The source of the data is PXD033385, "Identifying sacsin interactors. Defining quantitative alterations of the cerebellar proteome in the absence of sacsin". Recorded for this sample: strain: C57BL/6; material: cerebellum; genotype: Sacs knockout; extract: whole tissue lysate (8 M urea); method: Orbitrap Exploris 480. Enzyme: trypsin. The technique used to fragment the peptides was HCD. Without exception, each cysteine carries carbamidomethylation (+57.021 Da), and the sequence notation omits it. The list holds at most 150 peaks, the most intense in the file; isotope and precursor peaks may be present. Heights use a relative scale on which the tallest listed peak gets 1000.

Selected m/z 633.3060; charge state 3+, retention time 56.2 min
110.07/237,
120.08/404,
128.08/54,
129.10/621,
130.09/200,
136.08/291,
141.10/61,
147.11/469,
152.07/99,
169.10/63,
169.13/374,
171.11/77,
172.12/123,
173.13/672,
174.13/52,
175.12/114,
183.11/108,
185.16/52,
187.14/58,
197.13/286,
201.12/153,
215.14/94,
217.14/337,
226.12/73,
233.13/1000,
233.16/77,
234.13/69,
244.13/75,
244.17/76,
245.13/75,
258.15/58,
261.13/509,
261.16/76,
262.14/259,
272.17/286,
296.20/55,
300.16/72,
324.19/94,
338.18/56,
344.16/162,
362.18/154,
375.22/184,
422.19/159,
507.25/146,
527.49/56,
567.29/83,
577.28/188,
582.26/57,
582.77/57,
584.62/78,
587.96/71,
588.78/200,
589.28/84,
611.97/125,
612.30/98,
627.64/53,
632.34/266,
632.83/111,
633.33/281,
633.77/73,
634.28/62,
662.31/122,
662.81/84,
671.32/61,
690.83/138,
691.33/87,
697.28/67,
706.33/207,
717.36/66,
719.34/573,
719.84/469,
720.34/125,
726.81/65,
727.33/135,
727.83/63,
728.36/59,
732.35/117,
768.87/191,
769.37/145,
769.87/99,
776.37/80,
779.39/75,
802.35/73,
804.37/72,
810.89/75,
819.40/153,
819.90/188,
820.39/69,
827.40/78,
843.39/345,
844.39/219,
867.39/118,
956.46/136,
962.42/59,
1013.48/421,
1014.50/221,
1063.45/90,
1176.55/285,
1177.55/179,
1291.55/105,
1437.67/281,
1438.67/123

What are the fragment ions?
110.07 (H immonium) | 120.08 (F immonium) | 129.10 (y1-H2O) | 130.09 (y1-NH3) | 136.08 (Y immonium) | 147.11 (y1) | 171.11 (internal GL) | 173.13 (internal TV-CO) | 174.13 (internal TV-CO 13C) | 183.11 (internal TV-H2O) | 187.14 (internal LT-CO) | 197.13 (b2-CH4SO) | 201.12 (internal TV) | 215.14 (internal LT) | 233.13 (a2) | 234.13 (a2 13C) | 244.13 (y2-H2O) | 258.15 (internal TVG) | 261.13 (b2) | 262.14 (y2) | 344.16 (b3-H2O) | 362.18 (b3) | 375.22 (y3) | 422.19 (y7(2+)) | 507.25 (y9(2+)) | 577.28 (y5) | 588.78 (y10(2+)) | 589.28 (y10(2+) 13C) | 627.64 (prec-NH3(3+)) | 662.31 (y11(2+)) | 662.81 (y11(2+) 13C) | 690.83 (y12(2+)) | 691.33 (y12(2+) 13C) | 706.33 (y6) | 719.34 (y13(2+)) | 719.84 (y13(2+) 13C) | 720.34 (y13(2+) 13C2) | 768.87 (y14(2+)) | 769.37 (y14(2+) 13C) | 769.87 (y14(2+) 13C2) | 810.89 (y15-NH3(2+)) | 819.40 (y15(2+)) | 819.90 (y15(2+) 13C) | 820.39 (y15(2+) 13C2) | 843.39 (y7) | 844.39 (y7 13C) | 867.39 (b16-H2O(2+)) | 956.46 (y8) | 1013.48 (y9) | 1176.55 (y10) | 1177.55 (y10 13C) | 1437.67 (y13) | 1438.67 (y13 13C)

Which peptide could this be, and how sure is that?
M[Oxidation]LTVGGFYGLHESDLDK 0.99

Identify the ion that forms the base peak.
m/z 233.13 is identified as a2, representing the first 2 residues (ML), charge 1+, minus CO.

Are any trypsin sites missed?
None.